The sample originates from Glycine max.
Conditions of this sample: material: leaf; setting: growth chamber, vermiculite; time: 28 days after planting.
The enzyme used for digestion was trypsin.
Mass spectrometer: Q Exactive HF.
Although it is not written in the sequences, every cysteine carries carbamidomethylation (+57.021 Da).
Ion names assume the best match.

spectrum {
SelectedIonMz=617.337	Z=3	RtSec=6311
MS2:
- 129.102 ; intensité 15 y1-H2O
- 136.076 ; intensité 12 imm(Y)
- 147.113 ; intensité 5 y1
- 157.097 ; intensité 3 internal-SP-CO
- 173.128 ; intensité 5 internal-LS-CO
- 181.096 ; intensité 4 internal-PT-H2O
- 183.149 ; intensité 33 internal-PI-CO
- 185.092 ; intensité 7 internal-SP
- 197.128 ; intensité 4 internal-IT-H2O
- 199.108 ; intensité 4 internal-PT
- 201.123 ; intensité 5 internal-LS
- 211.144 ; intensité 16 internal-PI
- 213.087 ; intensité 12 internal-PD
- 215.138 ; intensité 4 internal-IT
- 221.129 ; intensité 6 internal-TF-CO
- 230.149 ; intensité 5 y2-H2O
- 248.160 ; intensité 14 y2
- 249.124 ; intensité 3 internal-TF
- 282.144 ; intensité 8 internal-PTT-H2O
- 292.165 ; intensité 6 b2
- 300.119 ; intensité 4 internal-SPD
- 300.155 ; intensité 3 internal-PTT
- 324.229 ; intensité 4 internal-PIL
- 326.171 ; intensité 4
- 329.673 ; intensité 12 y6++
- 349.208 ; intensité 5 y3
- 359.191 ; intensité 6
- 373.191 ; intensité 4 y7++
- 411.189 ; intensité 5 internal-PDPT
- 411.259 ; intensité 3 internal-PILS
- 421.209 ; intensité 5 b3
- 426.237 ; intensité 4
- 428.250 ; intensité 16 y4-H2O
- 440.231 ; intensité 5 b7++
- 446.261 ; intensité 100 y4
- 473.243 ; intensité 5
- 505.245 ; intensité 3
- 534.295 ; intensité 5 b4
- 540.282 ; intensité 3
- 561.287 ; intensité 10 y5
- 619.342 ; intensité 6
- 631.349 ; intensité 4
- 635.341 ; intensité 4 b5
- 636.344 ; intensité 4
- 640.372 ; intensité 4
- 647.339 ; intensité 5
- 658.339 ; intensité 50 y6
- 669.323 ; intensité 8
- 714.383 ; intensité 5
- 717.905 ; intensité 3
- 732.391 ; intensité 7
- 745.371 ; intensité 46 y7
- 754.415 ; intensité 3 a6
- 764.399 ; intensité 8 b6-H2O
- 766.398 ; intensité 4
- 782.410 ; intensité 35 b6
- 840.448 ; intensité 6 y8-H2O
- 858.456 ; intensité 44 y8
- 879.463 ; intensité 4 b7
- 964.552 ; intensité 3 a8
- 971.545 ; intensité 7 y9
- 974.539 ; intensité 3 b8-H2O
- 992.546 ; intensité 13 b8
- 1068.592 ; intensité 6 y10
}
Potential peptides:
  YKEITFPILSPDPTTK - 0.99
Mods: none | Elemental formula: C87H136N18O26 | Matched intensity: 89% | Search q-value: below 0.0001 | Source protein: Cytochrome f (petA, P49161) | Position in protein: 158-173 | Order not fixed by the main ion series: Y1-K2